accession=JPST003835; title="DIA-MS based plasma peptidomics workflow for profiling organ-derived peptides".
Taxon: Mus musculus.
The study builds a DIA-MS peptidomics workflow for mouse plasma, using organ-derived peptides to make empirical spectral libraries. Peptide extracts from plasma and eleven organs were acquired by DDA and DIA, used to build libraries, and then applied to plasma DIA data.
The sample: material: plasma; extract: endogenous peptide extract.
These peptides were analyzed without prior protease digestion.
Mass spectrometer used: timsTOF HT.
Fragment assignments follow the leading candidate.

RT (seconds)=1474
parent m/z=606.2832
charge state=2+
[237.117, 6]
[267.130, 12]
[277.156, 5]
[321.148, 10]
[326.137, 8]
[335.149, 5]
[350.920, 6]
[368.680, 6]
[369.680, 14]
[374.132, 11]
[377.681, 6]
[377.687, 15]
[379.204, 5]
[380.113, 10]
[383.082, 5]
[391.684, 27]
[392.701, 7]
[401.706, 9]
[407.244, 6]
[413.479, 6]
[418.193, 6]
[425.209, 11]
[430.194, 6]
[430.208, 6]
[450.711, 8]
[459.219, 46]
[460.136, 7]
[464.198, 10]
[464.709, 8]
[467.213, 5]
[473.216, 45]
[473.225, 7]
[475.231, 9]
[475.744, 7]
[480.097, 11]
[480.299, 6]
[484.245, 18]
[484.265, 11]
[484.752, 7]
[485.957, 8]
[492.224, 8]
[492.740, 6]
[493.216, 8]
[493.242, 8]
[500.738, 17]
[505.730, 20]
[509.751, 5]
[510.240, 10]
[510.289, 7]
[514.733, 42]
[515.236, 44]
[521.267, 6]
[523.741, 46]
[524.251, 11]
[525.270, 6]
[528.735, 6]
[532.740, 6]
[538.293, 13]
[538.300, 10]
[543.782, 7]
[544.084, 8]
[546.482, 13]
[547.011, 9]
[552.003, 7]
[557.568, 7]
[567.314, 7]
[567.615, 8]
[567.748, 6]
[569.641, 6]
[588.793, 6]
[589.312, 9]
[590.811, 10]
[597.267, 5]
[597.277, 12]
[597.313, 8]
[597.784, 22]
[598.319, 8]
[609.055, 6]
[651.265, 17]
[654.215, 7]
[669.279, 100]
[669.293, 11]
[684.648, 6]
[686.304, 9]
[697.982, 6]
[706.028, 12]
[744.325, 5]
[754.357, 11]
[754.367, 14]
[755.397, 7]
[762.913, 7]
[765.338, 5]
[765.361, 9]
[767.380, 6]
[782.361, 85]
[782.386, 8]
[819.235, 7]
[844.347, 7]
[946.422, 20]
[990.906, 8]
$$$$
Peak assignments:
- y3, 430.194
- y7 2+, 484.245
- b5, 669.279
- b6, 782.361
- b6 2+, 391.684
- b7 2+, 473.216
- b8 2+, 523.741
- y4-H2O, 525.270
- b5-H2O, 651.265
- b5-H2O 2+, 326.137
- b6-NH3, 765.338
- b8-H2O 2+, 514.733
- a6, 754.367
- p-H2O 2+, 597.277
- MRH internal, 425.209
- MRHL internal, 538.293
- b8-H2O 2+ isotope, 515.236
Matches:
  EDMRHLYTF (95%)
Calculated mass: 1210.5441 Da; Bonds covered: 5 of 8; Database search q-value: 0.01; Source protein: E3 ubiquitin-protein ligase TRIM7 (Trim7, Q923T7); Protein positions: 477-485; Taxon: Mus musculus; Neutral mass: 1210.552 Da